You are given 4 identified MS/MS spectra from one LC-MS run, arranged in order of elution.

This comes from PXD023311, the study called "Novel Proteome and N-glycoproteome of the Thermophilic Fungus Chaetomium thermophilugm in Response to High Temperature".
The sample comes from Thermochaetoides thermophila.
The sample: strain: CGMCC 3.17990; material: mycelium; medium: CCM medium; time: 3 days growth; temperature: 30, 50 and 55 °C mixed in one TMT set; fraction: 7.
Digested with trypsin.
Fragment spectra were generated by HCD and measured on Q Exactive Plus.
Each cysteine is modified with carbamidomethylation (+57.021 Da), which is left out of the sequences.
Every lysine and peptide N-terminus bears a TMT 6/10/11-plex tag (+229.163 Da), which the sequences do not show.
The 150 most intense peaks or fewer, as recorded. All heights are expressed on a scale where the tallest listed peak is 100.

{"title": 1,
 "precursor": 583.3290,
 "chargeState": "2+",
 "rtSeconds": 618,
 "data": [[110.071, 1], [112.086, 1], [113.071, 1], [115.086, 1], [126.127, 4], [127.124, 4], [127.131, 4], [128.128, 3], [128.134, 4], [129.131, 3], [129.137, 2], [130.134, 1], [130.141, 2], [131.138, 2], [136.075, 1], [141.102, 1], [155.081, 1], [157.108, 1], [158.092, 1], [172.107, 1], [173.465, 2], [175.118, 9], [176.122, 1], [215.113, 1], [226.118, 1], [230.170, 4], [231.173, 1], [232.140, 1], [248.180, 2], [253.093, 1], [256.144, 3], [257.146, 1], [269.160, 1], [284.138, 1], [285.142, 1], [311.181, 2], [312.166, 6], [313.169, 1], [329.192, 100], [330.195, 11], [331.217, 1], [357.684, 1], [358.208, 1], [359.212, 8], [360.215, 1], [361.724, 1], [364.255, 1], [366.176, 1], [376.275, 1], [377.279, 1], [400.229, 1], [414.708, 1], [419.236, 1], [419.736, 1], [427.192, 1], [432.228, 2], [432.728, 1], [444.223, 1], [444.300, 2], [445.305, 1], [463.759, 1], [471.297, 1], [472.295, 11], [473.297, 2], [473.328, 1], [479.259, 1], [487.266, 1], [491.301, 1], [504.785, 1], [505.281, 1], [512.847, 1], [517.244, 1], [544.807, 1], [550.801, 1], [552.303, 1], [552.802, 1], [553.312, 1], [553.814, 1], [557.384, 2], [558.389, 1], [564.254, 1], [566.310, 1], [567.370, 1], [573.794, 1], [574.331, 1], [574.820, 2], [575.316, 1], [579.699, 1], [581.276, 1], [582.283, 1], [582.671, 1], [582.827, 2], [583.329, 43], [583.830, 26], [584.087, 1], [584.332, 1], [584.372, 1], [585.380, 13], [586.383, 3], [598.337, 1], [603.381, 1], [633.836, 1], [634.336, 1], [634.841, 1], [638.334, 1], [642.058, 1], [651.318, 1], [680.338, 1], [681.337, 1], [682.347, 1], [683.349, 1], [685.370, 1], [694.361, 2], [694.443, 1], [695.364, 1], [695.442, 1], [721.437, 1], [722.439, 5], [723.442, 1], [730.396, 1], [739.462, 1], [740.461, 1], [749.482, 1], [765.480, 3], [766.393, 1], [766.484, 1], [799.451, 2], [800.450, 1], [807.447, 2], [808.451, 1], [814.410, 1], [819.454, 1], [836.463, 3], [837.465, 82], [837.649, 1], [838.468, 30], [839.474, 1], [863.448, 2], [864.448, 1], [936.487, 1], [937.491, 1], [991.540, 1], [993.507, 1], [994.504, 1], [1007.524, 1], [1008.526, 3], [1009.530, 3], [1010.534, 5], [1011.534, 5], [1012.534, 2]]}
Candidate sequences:
- EIIHDPGR: 0.99
Mods: only the fixed ones
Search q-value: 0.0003
Explained peaks: H immonium = 110.071; R-NH3 immonium = 112.086; tag reporter = 126.127; tag reporter = 127.124; tag reporter = 127.131; tag reporter = 128.128; tag reporter = 128.134; tag reporter = 129.131; tag reporter = 129.137; tag reporter = 130.134; tag reporter = 130.141; tag reporter = 131.138; PG internal = 155.081; y1-H2O = 157.108; y1-NH3 = 158.092; y1 = 175.118; y1 13C = 176.122; y2-NH3 = 215.113; whole tag = 230.170; whole tag 13C = 231.173; y2 = 232.140; HD internal = 253.093; y3-H2O = 311.181; y3-NH3 = 312.166; y3-NH3 13C = 313.169; y3 = 329.192; y3 13C = 330.195; a1 = 331.217; b1 = 359.212; b1 13C = 360.215; b4²⁺ = 361.724; IHD internal = 366.176; b5²⁺ = 419.236; b5²⁺ 13C = 419.736; y4-NH3 = 427.192; y4 = 444.223; a2 = 444.300; a2 13C = 445.305; b2 = 472.295; b2 13C = 473.297; IIHD internal = 479.259; b7-H2O²⁺ = 487.266; a3 = 557.384; a3 13C = 558.389; y5-NH3 = 564.254; b3-H2O = 567.370; precursor-NH3²⁺ = 574.820; precursor-NH3²⁺ 13C = 575.316; y5 = 581.276; y5 13C = 582.283; precursor²⁺ = 583.329; precursor²⁺ 13C = 583.830; precursor²⁺ 13C2 = 584.332; b3 = 585.380; b3 13C = 586.383; y6 = 694.361; a4 = 694.443; y6 13C = 695.364; a4 13C = 695.442; b4 = 722.439; b4 13C = 723.442; y7 = 807.447; y7 13C = 808.451; b5-H2O = 819.454; b5 = 837.465; b5 13C = 838.468; b5 13C2 = 839.474; b7 = 991.540

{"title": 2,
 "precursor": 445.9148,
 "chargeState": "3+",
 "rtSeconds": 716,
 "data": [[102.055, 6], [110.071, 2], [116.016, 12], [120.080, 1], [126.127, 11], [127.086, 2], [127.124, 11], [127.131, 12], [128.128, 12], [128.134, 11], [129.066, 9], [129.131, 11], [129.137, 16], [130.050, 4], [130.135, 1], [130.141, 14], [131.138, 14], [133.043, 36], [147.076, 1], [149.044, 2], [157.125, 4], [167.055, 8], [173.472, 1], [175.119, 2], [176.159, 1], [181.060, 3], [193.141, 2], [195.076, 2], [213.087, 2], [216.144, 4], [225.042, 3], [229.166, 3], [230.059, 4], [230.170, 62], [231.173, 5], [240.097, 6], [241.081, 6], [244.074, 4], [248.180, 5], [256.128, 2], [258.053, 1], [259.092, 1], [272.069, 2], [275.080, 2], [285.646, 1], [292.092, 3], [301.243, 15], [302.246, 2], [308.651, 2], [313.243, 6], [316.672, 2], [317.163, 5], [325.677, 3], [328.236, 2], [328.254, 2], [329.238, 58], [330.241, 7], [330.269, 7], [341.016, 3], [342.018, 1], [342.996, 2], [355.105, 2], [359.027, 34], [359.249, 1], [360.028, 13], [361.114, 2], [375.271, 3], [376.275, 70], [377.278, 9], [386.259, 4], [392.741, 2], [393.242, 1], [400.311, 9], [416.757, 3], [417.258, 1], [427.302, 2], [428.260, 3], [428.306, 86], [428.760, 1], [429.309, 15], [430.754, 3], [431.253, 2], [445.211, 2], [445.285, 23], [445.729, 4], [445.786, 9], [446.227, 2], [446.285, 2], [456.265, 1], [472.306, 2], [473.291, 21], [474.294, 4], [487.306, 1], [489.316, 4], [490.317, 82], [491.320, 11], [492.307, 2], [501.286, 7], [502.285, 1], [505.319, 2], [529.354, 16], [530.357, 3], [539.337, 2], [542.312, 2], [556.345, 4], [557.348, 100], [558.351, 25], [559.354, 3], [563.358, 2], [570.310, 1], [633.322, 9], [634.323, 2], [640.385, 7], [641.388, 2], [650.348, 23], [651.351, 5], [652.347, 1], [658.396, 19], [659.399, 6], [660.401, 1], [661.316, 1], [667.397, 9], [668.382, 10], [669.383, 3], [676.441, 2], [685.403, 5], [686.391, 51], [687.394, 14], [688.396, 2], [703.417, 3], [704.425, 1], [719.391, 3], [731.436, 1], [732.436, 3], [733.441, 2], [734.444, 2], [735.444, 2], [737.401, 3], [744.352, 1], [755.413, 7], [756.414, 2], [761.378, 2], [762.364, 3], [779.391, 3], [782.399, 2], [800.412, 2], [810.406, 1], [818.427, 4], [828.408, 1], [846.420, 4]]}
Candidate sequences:
- VVEECNK: 0.99
Mods: only the fixed ones
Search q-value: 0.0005
Explained peaks: E immonium = 102.055; tag reporter = 126.127; tag reporter = 127.124; tag reporter = 127.131; tag reporter = 128.128; tag reporter = 128.134; tag reporter = 129.131; tag reporter = 129.137; tag reporter = 130.135; tag reporter = 130.141; tag reporter = 131.138; C(cam) immonium = 133.043; whole tag = 230.170; whole tag 13C = 231.173; EE-H2O internal = 241.081; EE internal = 259.092; CN internal = 275.080; a1 = 301.243; a1 13C = 302.246; y3-NH3²⁺ = 317.163; y3²⁺ = 325.677; b1 = 329.238; b1 13C = 330.241; y1-NH3 = 359.249; y1 = 376.275; y1 13C = 377.278; a2 = 400.311; b2 = 428.306; b2 13C = 429.309; y2-H2O = 472.306; y2-NH3 = 473.291; y2-NH3 13C = 474.294; y2 = 490.317; y2 13C = 491.320; a3 = 529.354; a3 13C = 530.357; b3-H2O = 539.337; b3 = 557.348; b3 13C = 558.351; b3 13C2 = 559.354; y3-NH3 = 633.322; y3-NH3 13C = 634.323; y3 = 650.348; y3 13C = 651.351; a4 = 658.396; a4 13C = 659.399; a4 13C2 = 660.401; b4-H2O = 668.382; b4-H2O 13C = 669.383; b4 = 686.391; b4 13C = 687.394; b4 13C2 = 688.396; y4-H2O = 761.378; y4-NH3 = 762.364; y4 = 779.391; a5 = 818.427; b5-H2O = 828.408; b5 = 846.420

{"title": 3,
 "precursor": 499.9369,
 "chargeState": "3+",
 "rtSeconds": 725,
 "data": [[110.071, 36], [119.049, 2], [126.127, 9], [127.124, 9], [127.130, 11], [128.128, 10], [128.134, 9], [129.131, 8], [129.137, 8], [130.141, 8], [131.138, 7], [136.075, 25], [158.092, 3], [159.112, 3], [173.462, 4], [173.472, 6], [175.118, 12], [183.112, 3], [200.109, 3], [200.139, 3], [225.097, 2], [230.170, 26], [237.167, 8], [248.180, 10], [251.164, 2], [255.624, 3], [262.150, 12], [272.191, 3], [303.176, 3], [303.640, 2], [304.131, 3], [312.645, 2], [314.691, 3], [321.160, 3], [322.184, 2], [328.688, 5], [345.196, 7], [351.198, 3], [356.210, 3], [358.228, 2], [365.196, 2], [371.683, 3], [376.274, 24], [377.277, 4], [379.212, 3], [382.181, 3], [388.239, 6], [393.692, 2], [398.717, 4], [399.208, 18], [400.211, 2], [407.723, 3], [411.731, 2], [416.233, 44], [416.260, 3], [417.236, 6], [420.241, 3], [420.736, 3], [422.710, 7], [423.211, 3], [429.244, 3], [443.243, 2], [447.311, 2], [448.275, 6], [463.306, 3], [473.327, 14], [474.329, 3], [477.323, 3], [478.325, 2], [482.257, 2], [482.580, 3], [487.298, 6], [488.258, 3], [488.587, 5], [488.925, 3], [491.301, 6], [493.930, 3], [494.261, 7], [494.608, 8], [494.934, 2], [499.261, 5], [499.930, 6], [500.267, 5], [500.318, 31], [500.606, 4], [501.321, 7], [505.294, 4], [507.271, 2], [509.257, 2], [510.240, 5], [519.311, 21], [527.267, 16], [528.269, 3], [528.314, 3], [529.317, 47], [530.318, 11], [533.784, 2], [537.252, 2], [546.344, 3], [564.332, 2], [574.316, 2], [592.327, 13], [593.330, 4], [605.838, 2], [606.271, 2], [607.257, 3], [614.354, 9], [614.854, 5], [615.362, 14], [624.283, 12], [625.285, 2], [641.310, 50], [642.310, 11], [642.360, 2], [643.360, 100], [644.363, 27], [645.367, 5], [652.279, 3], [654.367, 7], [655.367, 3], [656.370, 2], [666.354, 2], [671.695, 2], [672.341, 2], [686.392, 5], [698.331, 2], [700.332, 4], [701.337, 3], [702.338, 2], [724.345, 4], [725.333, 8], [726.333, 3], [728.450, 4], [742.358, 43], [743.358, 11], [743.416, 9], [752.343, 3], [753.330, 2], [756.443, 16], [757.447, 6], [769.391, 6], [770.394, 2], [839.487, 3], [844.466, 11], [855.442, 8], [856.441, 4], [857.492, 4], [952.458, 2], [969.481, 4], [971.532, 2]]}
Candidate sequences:
- DALNLTNQHSR: 0.99
Mods: only the fixed ones
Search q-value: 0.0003
Explained peaks: H immonium = 110.071; tag reporter = 126.127; tag reporter = 127.124; tag reporter = 127.130; tag reporter = 128.128; tag reporter = 128.134; tag reporter = 129.131; tag reporter = 129.137; tag reporter = 130.141; tag reporter = 131.138; y1-NH3 = 158.092; y1 = 175.118; y3²⁺ = 200.109; HS internal = 225.097; whole tag = 230.170; y4-NH3²⁺ = 255.624; y2 = 262.150; y5-NH3²⁺ = 312.645; y5²⁺ = 321.160; b1 = 345.196; y6²⁺ = 371.683; y3-NH3 = 382.181; a2 = 388.239; y3 = 399.208; y3 13C = 400.211; b2 = 416.233; b2 13C = 417.236; precursor-H2O³⁺ = 493.930; precursor-NH3³⁺ = 494.261; y4-H2O = 509.257; y4-NH3 = 510.240; y4 = 527.267; y4 13C = 528.269; b3 = 529.317; b3 13C = 530.318; a4 = 615.362; y5-NH3 = 624.283; y5-NH3 13C = 625.285; y5 = 641.310; y5 13C = 642.310; b4 = 643.360; b4 13C = 644.363; b4 13C2 = 645.367; y6-H2O = 724.345; y6-NH3 = 725.333; y6-NH3 13C = 726.333; a5 = 728.450; y6 = 742.358; y6 13C = 743.358; b5 = 756.443; b5 13C = 757.447; b6-H2O = 839.487; y7 = 855.442; y7 13C = 856.441; b6 = 857.492; y8-NH3 = 952.458; y8 = 969.481; b7 = 971.532
Likely interfering peptide: FAAHTGAQAIAGR [z=3] - y3 = 303.176; y4 = 416.260; b2 = 448.275; y5 = 487.298; b3 = 519.311; b4 = 656.370; y7 = 686.392; y8 = 743.416; y9 = 844.466

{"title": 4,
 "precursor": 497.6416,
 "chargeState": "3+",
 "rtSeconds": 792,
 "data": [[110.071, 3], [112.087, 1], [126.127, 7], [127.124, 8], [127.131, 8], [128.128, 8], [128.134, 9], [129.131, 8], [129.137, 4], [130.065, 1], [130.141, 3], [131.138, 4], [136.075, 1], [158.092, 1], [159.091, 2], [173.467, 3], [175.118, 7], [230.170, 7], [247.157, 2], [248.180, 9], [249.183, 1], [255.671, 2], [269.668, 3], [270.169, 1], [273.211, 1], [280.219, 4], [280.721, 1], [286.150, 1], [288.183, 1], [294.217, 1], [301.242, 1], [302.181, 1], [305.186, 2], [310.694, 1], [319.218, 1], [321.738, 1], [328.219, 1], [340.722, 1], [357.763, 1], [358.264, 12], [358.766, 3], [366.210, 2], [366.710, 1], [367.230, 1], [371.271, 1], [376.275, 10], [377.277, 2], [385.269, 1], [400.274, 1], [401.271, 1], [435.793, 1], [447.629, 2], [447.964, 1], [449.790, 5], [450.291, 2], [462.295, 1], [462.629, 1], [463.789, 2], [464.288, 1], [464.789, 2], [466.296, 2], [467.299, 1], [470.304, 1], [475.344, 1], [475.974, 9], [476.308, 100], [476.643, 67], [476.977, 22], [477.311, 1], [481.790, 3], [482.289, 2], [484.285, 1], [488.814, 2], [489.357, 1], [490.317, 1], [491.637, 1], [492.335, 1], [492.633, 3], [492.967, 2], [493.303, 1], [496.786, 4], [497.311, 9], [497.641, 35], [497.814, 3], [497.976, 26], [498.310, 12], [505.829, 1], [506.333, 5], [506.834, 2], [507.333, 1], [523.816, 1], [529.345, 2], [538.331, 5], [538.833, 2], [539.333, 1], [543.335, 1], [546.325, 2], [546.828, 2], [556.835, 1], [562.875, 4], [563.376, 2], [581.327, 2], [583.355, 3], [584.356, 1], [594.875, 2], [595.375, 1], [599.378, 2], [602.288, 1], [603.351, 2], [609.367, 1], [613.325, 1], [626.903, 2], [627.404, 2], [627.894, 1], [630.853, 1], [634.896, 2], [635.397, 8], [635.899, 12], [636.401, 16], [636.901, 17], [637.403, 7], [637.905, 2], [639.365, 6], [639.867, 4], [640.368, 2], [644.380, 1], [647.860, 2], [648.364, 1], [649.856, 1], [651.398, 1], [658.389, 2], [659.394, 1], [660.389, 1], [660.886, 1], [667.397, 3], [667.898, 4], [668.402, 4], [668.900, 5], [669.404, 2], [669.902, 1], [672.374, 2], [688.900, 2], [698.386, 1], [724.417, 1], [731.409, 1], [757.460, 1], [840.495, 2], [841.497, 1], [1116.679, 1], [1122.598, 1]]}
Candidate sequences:
- KM(+15.99)VEIIQR: 0.90
Mods: oxidation on M2
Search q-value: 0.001
Explained peaks: R-NH3 immonium = 112.087; tag reporter = 126.127; tag reporter = 127.124; tag reporter = 127.131; tag reporter = 128.128; tag reporter = 128.134; tag reporter = 129.131; tag reporter = 129.137; tag reporter = 130.141; tag reporter = 131.138; y1-NH3 = 158.092; y1 = 175.118; whole tag = 230.170; y2-NH3 = 286.150; b1²⁺ = 294.217; precursor-CH4SO³⁺ = 476.308; precursor-CH4SO³⁺ 13C = 476.643; precursor-CH4SO³⁺ 13C2 = 476.977; precursor-CH4SO³⁺ 13C3 = 477.311; b4²⁺ = 481.790; b4²⁺ 13C = 482.289; precursor-H2O³⁺ = 491.637; precursor³⁺ = 497.641; precursor³⁺ 13C = 497.976; precursor³⁺ 13C2 = 498.310; y4 = 529.345; b5²⁺ = 538.331; b5²⁺ 13C = 538.833; b5²⁺ 13C2 = 539.333; b6²⁺ = 594.875; b6²⁺ 13C = 595.375; y5 = 658.389; y5 13C = 659.394; y6 = 757.460; y7-CH4SO = 840.495; y7-CH4SO 13C = 841.497